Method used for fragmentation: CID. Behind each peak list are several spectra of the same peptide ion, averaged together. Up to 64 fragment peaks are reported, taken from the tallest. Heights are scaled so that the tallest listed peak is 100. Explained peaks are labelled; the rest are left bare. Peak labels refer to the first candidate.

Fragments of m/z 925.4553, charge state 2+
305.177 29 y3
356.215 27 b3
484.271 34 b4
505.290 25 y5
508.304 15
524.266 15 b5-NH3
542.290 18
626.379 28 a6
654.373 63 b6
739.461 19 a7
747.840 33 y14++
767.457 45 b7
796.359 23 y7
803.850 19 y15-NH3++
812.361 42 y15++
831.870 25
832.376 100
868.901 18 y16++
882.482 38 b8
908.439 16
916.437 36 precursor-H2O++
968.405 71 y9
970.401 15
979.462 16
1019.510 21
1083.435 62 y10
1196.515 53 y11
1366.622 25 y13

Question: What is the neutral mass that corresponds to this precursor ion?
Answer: 1848.896 Da = 2 × (m/z − 1.00728).

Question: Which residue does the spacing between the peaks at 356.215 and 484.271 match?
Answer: The residue mass of glutamine (Q) is 128.059, which matches the gap of 128.056.

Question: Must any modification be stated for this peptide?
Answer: Affirmative: carbamidomethylation on C11.

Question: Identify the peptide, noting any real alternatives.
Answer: {"LLEQGLLDGDC[Carbamidomethyl]MTVTGK": "very strong, 99%"}